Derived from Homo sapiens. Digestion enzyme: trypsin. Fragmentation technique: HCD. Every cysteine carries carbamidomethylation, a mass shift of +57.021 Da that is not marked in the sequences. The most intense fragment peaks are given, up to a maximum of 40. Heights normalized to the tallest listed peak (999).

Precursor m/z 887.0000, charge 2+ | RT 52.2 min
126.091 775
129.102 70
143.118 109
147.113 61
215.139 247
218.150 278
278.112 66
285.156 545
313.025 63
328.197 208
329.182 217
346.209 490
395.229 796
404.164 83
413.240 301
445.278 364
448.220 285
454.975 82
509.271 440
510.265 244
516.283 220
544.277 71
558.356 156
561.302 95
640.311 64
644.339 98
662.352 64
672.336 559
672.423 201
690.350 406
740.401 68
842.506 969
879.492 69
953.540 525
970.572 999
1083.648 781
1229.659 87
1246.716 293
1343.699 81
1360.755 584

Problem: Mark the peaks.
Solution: y1-H2O (129.10); y1 (147.11); y2 (218.15); int. NY (278.11); int. GIN (285.16); y3-H2O (328.20); y3-NH3 (329.18); y3 (346.21); b3-H2O (395.23); b3 (413.24); y4 (445.28); b4-H2O (509.27); b4-NH3 (510.27); y5 (558.36); a5 (662.35); b5-H2O (672.34); b5 (690.35); y8 (842.51); y9-NH3 (953.54); y9 (970.57); y10 (1083.65); y11 (1246.72); y12 (1360.76)

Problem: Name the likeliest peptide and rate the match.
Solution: {"[+42.0106]-EIKNYIQGINLVQAK": 0.99}

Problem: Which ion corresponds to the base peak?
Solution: The signal at m/z 970.572 is annotated y9: the last 9 residues (QGINLVQAK), charge 1+.

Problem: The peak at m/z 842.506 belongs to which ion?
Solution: mz=842.506; ion=y8; description=the last 8 residues (GINLVQAK), charge 1+

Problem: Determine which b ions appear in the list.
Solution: b3 and b5.